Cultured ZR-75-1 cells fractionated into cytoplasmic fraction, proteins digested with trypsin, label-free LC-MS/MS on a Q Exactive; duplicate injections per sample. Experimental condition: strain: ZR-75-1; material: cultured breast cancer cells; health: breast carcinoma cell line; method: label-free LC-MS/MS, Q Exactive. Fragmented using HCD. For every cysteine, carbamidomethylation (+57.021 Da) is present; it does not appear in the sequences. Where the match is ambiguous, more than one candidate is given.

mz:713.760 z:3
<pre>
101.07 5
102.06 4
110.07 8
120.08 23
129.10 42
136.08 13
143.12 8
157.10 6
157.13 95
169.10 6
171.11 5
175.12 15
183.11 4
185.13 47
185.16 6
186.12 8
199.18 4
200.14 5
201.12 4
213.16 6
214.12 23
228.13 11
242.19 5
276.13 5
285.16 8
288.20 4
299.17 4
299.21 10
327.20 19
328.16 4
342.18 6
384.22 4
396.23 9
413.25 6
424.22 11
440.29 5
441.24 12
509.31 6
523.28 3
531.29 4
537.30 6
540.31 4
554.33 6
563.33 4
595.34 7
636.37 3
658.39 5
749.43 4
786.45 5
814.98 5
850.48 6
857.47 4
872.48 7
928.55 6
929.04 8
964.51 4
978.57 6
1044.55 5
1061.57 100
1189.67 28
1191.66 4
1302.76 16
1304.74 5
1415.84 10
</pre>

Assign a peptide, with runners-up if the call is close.
AIVGGINVLLKPNTSVQFLR
Estimated confidence: confident

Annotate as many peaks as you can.
1061.57 (y9), 157.13 (a2), 185.13 (b2), 129.10 (internal VG-CO), 1189.67 (y10), 214.12 (internal NV), 120.08 (F immonium), 327.20 (internal INV), 1302.76 (y11), 175.12 (y1), 441.24 (internal KPNT), 228.13 (internal IN), 1415.84 (y12), 186.12 (internal NV-CO), 929.04 (y17^2+ iso1), 285.16 (internal GIN), 143.12 (internal GI-CO), 595.34 (y10^2+), 213.16 (internal IV), 342.18 (internal GGIN), 185.16 (internal IV-CO), 157.10 (internal VG), 928.55 (y17^2+), 850.48 (y7), 814.98 (y14^2+), 242.19 (internal LK), 101.07 (Q immonium), 1044.55 (y9-NH3), 200.14 (internal IN-CO), 171.11 (internal GI), 276.13 (internal QF), 440.29 (internal INVL), 749.43 (y6), 384.22 (internal GINV), 288.20 (y2), 531.29 (y9^2+), 563.33 (y4), 964.51 (y8)

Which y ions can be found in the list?
y1, y2, y4, y6, y7, y8, y9, y10, y11, y12, y14 and y17.

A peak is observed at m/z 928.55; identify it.
The annotation at m/z 928.55 is y17^2+, which stands for the last 17 residues (GGINVLLKPNTSVQFLR), charge 2+.

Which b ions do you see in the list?
b2.